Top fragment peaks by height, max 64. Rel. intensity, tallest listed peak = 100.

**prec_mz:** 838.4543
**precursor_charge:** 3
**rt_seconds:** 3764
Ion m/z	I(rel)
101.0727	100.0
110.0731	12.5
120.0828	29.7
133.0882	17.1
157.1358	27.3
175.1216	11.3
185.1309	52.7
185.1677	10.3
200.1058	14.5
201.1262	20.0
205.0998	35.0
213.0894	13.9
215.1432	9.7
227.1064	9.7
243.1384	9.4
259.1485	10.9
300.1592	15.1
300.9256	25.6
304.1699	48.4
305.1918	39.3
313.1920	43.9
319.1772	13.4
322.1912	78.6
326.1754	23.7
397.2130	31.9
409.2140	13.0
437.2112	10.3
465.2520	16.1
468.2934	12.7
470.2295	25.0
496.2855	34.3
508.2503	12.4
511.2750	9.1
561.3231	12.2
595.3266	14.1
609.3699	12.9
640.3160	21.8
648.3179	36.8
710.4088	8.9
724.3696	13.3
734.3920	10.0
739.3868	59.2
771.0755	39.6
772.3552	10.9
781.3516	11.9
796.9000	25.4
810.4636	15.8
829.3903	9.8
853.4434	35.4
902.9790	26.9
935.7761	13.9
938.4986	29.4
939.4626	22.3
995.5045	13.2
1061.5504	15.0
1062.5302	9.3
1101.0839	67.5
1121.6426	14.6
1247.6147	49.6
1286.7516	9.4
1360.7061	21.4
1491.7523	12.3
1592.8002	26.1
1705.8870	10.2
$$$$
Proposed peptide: LAQPDIAVITMIGESHIEYLGSR
Assignment confidence: 99%
PTMs: none; Calculated mass: 2512.2996 Da; Backbone bonds with an ion: 14 of 22; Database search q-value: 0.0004; Source protein: UDP-N-acetylmuramoyl-tripeptide--D-alanyl-D-alanine ligase (murF, A0A7Z8G501); Protein positions: 177-199; Neutral mass: 2512.341 Da; Stretches of unproven order: L1-A2, P4-I6, G13-E14, S15-I17, Y19-L20, G21-S22
Fragment matches: 175.1216 -> y1 +R, 319.1772 -> y3 +GS, 595.3266 -> y5 +YL, 724.3696 -> y6 +E, 1061.5504 -> y9 +SHI, 1247.6147 -> y11 +GE, 1360.7061 -> y12 +I, 1491.7523 -> y13 +M, 1592.8002 -> y14 +T, 796.9000 -> y14++, 1705.8870 -> y15 +I, 853.4434 -> y15++, 902.9790 -> y16++ +V, 938.4986 -> y17++ +A, 1101.0839 -> y20++ +PDI, 734.3920 -> y20+++, 185.1309 -> b2 +LA, 313.1920 -> b3 +Q, 508.2503 -> b5-NH3, 157.1358 -> a2, 300.1592 -> internal DIA, 326.1754 -> internal PDI, 397.2130 -> internal PDIA, 496.2855 -> internal PDIAV, 609.3699 -> internal PDIAVI, 101.0727 -> imm Q, 110.0731 -> imm H

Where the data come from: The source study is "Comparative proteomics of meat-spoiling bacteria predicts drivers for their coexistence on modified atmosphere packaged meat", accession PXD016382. The sample: material: bacterial cells; medium: meat simulation medium; time: exponential growth phase. Digestion protease: trypsin. Recorded with HCD fragmentation (instrument: Q Exactive HF-X).